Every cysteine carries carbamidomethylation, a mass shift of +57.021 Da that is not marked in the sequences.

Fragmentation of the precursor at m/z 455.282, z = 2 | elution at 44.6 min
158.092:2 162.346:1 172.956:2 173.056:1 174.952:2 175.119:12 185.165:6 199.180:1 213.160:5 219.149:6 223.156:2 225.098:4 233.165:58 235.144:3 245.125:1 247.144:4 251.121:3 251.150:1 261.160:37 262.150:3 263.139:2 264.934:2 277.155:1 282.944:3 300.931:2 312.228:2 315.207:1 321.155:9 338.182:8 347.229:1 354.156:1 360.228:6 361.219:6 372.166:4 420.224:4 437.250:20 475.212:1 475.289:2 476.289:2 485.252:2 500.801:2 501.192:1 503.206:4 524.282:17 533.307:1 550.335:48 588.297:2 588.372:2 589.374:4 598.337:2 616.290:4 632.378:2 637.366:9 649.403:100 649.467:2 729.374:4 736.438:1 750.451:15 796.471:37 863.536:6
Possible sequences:
#1 IFVIVYR (confidence 99%)
Mods: none
Monoisotopic mass: 908.5484 Da
Explained intensity: 75%
Backbone bonds with an ion: 6 of 6
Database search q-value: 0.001
Measured neutral mass: 908.549 Da
Order not fixed by the main ion series: none
Identified fragments:
158.092 2 y1-NH3
162.346 1 unassigned
172.956 2 unassigned
173.056 1 unassigned
174.952 2 unassigned
175.119 12 y1
185.165 6 int. VI-CO
199.180 1 unassigned
213.160 5 int. VI
219.149 6 int. FV-CO
223.156 2 unassigned
225.098 4 unassigned
233.165 58 a2
235.144 3 int. VY-CO
245.125 1 unassigned
247.144 4 int. FV
251.121 3 unassigned
251.150 1 unassigned
261.160 37 b2
262.150 3 unassigned
263.139 2 int. VY
264.934 2 unassigned
277.155 1 unassigned
282.944 3 unassigned
300.931 2 unassigned
312.228 2 int. VIV
315.207 1 unassigned
321.155 9 y2-NH3
338.182 8 y2
347.229 1 unassigned
354.156 1 unassigned
360.228 6 b3
361.219 6 unassigned
372.166 4 unassigned
420.224 4 y3-NH3
437.250 20 y3
475.212 1 unassigned
475.289 2 int. VIVY
476.289 2 unassigned
485.252 2 unassigned
500.801 2 unassigned
501.192 1 unassigned
503.206 4 unassigned
524.282 17 unassigned
533.307 1 y4-NH3
550.335 48 y4
588.297 2 unassigned
588.372 2 unassigned
589.374 4 unassigned
598.337 2 unassigned
616.290 4 unassigned
632.378 2 y5-NH3
637.366 9 unassigned
649.403 100 y5
649.467 2 unassigned
729.374 4 unassigned
736.438 1 unassigned
750.451 15 unassigned
796.471 37 y6
863.536 6 unassigned
Likely co-fragmented peptide: MFSHILIYVSR, charge 3, m/z 455.92; its peaks: 262.150 (y2) | 361.219 (y3) | 503.206 (b4) | 524.282 (y4) | 616.290 (b5) | 637.366 (y5) | 729.374 (b6) | 750.451 (y6) | 863.536 (y7)

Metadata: Conditions of this sample: organism: Botrytis cinerea; strain: B05.10; material: mycelium; genotype: wild type; medium: YEPD; extract: anti-lactyllysine enriched tryptic peptides. Enzymatic digestion was performed using trypsin. Instrument and fragmentation method: Q Exactive HF, HCD.